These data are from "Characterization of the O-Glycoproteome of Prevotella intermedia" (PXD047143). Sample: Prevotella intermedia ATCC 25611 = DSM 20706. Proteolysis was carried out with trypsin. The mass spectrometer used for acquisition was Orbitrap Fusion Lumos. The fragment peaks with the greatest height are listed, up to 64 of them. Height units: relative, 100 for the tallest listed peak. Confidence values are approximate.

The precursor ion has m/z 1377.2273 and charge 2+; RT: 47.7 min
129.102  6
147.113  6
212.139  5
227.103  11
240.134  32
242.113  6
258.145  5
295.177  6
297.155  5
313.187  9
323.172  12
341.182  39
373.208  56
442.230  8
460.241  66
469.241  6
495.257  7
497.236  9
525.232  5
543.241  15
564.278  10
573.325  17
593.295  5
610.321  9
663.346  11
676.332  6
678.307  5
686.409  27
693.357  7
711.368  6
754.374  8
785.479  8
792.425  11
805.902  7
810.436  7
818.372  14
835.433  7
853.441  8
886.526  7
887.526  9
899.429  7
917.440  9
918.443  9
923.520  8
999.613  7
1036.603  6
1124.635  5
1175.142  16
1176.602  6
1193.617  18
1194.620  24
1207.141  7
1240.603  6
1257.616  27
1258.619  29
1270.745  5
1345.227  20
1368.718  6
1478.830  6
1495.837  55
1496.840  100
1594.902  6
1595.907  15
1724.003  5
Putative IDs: {"VNTPGSVSDMK(carb)VPENGVLTVLISPEK": "low"}
Matched peaks: 129.102 y1-H2O; 147.113 y1; 242.113 internal PGS; 258.145 y2-H2O; 297.155 b3-H2O; 341.182 internal PGSV; 373.208 y3; 442.230 y4-H2O; 460.241 y4; 469.241 b5; 497.236 internal PENGV; 543.241 internal PGSVSD; 573.325 y5; 610.321 internal PENGVL; 686.409 y6; 785.479 y7; 886.526 y8; 999.613 y9; 1240.603 b12-H2O; 1258.619 b12; 1368.718 p-NH3^2+; 1495.837 y14; 1496.840 y14 isotope; 1594.902 y15